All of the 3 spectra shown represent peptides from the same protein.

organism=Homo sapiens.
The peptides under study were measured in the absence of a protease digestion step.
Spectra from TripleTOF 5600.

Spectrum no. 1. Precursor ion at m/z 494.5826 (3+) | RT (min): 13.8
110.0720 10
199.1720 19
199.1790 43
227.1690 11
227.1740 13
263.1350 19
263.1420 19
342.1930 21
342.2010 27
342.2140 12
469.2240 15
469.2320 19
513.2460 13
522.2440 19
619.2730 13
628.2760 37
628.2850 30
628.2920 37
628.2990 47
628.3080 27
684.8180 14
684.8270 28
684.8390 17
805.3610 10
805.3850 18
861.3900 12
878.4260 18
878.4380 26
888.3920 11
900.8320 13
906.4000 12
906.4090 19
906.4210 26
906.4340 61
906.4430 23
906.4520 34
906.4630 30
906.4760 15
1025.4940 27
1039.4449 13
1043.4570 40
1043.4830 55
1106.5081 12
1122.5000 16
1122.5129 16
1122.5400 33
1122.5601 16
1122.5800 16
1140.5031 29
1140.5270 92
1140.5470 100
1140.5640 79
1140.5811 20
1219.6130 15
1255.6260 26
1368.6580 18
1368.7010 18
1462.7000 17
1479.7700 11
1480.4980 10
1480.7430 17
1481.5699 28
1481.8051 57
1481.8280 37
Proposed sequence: LIDPHTQREEPF
Confidence: 0.99
Peak annotations: 110.07 (imm H), 199.18 (a2), 227.17 (b2), 263.14 (y2), 342.20 (b3), 513.25 (y8-18^2), 522.24 (y8^2), 619.27 (y10-18^2), 628.29 (y10^2), 684.83 (y11^2), 805.39 (y6), 906.43 (y7), 1025.49 (y8-18), 1043.48 (y8), 1122.54 (y9-18), 1140.55 (y9), 1219.61 (b10), 1368.66 (y11)

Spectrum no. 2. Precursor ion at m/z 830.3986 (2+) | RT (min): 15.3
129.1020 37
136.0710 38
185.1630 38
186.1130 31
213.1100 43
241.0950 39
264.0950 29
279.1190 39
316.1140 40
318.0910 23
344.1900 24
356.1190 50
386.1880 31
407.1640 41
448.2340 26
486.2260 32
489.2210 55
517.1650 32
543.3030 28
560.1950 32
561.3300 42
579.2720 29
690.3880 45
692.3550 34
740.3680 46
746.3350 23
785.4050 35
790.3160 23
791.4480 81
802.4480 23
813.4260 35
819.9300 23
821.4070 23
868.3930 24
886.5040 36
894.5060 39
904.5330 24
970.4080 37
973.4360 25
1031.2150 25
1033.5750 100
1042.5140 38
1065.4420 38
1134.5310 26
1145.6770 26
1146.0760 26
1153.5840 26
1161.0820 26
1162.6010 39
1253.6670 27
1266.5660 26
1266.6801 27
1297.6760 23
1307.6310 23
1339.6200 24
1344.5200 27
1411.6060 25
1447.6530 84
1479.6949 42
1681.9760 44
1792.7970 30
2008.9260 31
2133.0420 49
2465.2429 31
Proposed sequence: LVGKYETLEEDSNY
Confidence: 0.99
Peak annotations: 185.16 (a2), 344.19 (internal ETL), 561.33 (b5), 690.39 (b6), 791.45 (b7), 821.41 (parent-18^2), 886.50 (b8-18), 904.53 (b8), 970.41 (y8), 1033.58 (b9), 1162.60 (b10), 1447.65 (y12)

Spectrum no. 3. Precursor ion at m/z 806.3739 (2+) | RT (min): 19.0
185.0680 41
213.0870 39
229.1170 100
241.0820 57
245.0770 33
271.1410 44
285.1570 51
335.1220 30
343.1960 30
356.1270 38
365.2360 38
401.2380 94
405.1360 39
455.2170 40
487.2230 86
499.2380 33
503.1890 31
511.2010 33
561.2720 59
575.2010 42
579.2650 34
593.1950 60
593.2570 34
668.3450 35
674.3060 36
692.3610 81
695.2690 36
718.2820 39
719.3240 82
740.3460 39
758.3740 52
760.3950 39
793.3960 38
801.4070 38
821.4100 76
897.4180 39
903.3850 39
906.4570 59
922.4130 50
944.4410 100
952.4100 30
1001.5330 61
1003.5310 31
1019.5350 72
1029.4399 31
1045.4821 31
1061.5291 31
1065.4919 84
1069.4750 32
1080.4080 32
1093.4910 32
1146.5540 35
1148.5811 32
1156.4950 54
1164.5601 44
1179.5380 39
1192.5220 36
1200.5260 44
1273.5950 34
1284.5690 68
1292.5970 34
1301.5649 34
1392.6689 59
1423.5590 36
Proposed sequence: DLVGKYETLEEDSN
Confidence: 0.99
Peak annotations: 229.12 (b2), 335.12 (y3), 575.20 (y5-18), 593.20 (y5), 740.35 (b13^2), 906.46 (b8), 1001.53 (b9-18), 1019.54 (b9), 1148.58 (b10), 1284.57 (y11), 1392.67 (b12)

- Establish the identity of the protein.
  Carbohydrate sulfotransferase 11 (CHST11, Q9NPF2).

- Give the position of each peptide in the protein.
  LIDPHTQREEPF (244-255), DLVGKYETLEEDSN (274-287), LVGKYETLEEDSNY (275-288).

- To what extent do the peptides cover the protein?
  27 out of 352 residues (8%).